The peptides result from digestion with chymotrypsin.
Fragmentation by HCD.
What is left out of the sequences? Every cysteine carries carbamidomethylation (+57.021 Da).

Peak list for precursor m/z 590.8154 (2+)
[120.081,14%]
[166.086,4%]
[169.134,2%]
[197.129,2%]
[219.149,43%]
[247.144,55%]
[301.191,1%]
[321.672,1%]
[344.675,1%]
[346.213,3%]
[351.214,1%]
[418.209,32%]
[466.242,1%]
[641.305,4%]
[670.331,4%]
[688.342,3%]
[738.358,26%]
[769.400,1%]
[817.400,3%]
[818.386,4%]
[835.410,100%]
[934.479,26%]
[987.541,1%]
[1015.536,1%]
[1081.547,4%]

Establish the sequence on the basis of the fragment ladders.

With a charge of 2+, the precursor at m/z 590.8154 amounts to 1179.616 Da as a neutral molecule.

The y series goes from the C-terminus, and its starting value is water plus a proton (19.018):
y1 166.086: +147.068 = F
y? 641.305: +475.219 = an unresolved gap
y? 738.358: +97.053 = P
y? 835.410: +97.052 = P
y? 934.479: +99.069 = V
y? 1081.547: +147.068 = F
Spacing between the final y ion and MH+: 99.08 = V

The b-ion series, read from the N-terminus, with a start of 1.007 (one proton):
b2 247.144: +246.137 = possibly F + V
b3 346.213: +99.069 = V
b? 1015.536: +669.323 = an unresolved gap
Interval from the last b ion to the full peptide (MH+ less H2O): 147.08 = F

Result: VFVPP<gap 475.219>F, incomplete where a mass is shown.

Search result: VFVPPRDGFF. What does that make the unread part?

RDGF accounts for the 475.219 gap (calc. 475.218).
Calculated mass 1179.608 Da; observed 1179.616 Da.

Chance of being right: 0.90
Peaks accounted for: 166.086 y1, 641.305 y5, 738.358 y6, 835.410 y7, 418.209 y7++, 934.479 y8, 1081.547 y9, 247.144 b2, 346.213 b3, 1015.536 b9, 817.400 y7-H2O, 818.386 y7-NH3, 219.149 a2, 987.541 a9, 169.134 int. VP-CO, 197.129 int. VP, 351.214 int. PPR, 466.242 int. PPRD, 670.331 int. PPRDGF, 120.081 immonium F